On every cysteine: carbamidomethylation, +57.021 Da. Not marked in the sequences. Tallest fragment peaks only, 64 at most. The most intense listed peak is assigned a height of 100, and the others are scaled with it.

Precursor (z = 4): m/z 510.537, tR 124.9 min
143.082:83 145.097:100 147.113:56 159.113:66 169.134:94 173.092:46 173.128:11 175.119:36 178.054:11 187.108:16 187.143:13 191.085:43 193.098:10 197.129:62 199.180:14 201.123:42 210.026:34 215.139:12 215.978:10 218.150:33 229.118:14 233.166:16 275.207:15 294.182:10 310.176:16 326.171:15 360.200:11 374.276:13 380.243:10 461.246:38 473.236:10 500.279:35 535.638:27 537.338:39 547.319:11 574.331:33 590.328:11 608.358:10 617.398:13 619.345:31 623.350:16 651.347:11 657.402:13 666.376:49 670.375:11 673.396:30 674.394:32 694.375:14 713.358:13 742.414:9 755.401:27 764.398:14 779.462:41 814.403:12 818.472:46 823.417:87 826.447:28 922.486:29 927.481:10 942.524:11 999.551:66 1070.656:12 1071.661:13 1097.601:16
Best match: TAVYHEILIGYLEYVKK
Match confidence: 99%
PTMs: none | Intensity explained: 30% | Cleavages seen: 12 of 16 | Observed mass: 2038.119 Da | Residues whose order the peaks leave open: T1-A2, V3-Y4, H5-I7
Fragment assignments:
143.082 83 n/a
145.097 100 a2
147.113 56 y1
159.113 66 n/a
169.134 94 n/a
173.092 46 b2
173.128 11 n/a
175.119 36 n/a
178.054 11 n/a
187.108 16 n/a
187.143 13 n/a
191.085 43 n/a
193.098 10 n/a
197.129 62 n/a
199.180 14 n/a
201.123 42 n/a
210.026 34 n/a
215.139 12 n/a
215.978 10 n/a
218.150 33 n/a
229.118 14 n/a
233.166 16 n/a
275.207 15 y2
294.182 10 n/a
310.176 16 n/a
326.171 15 n/a
360.200 11 n/a
374.276 13 y3
380.243 10 n/a
461.246 38 n/a
473.236 10 n/a
500.279 35 y8^2
535.638 27 y13^3
537.338 39 y4
547.319 11 n/a
574.331 33 n/a
590.328 11 n/a
608.358 10 n/a
617.398 13 n/a
619.345 31 n/a
623.350 16 n/a
651.347 11 n/a
657.402 13 n/a
666.376 49 y5
670.375 11 n/a
673.396 30 n/a
674.394 32 n/a
694.375 14 n/a
713.358 13 n/a
742.414 9 n/a
755.401 27 n/a
764.398 14 n/a
779.462 41 y6
814.403 12 b7
818.472 46 n/a
823.417 87 n/a
826.447 28 n/a
922.486 29 n/a
927.481 10 b8
942.524 11 y7
999.551 66 y8
1070.656 12 n/a
1071.661 13 n/a
1097.601 16 b10

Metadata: Source organism: Homo sapiens. Spectra were acquired by HCD fragmentation.